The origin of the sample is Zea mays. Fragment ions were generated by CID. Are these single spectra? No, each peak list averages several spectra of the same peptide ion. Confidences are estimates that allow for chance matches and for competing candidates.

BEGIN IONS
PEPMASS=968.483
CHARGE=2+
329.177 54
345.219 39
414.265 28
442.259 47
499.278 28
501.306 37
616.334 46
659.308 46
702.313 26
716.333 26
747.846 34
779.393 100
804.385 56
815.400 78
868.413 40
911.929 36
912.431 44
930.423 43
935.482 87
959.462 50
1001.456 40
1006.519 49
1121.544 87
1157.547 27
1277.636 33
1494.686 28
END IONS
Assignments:
345.219  y3+
501.306  y5+
616.334  y6+
779.393  y7+
935.482  y9+
1006.519  y10+
1121.544  y11+
1277.636  y13+
1494.686  y15+
747.846  y15++
804.385  y16++
868.413  y18++
911.929  y19++
329.177  b4+
442.259  b5+
499.278  b6+
659.308  b7+
716.333  b8+
815.400  b9+
930.423  b10+
1001.456  b11+
1157.547  b13+
414.265  a5+
959.462  precursor-H2O++
912.431  y19++ M+1
Assignment: ISGALGC(cam)GVDAGVYDGVVAR, high, 99%
Mods: carbamidomethylation on C7
Formula: C82H134N24O28S
Calculated monoisotopic mass: 1934.9520 Da
Share of listed intensity explained: 98%
Backbone bonds with an ion: 14 of 19
Order not fixed by the main ion series: G3-A4, G12-V13, G16-V17, V18-R20